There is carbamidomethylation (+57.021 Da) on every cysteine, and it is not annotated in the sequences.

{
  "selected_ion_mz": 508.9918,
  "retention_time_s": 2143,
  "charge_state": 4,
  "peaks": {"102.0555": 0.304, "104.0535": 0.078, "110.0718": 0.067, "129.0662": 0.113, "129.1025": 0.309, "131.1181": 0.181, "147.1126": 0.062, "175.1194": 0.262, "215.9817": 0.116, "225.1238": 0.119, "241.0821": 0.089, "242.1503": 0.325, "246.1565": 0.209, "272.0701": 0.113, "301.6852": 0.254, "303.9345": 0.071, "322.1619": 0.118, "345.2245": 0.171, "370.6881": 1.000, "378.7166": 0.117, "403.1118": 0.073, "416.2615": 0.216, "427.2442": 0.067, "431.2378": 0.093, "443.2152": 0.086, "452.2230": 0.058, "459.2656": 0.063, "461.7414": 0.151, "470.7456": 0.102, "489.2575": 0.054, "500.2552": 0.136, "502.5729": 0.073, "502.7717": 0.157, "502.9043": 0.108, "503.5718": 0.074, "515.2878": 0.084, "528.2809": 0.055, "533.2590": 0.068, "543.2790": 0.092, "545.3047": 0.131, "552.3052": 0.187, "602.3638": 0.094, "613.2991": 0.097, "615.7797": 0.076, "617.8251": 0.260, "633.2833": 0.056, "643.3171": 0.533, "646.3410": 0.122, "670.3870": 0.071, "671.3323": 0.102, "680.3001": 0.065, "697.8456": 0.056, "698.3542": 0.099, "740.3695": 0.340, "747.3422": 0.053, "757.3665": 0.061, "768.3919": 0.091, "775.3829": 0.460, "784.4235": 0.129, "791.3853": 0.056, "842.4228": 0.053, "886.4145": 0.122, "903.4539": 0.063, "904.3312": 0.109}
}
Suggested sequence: AKQEEKEEEEEEEAVAR - 90%
Modifications: none
Formula: C82H133N23O37
Theoretical neutral mass: 2031.9233 Da
Precursor mass error: +7.3 ppm
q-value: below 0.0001
Protein match: Chromogranin-A (Chga, P26339)
Residues: 233-249
Peak identities:
102.0555  imm. E
175.1194  y1+
246.1565  y2+
345.2245  y3+
416.2615  y4+
528.2809  y5-NH3+
545.3047  y5+
615.7797  b10++
680.3001  b11++

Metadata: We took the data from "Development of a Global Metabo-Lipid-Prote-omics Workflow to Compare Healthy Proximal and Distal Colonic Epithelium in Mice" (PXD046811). Organism of origin: Mus musculus. Sample conditions: genotype: wild type; health: healthy. Cleaved with trypsin. MS2 spectra: HCD, acquired on Q Exactive HF-X.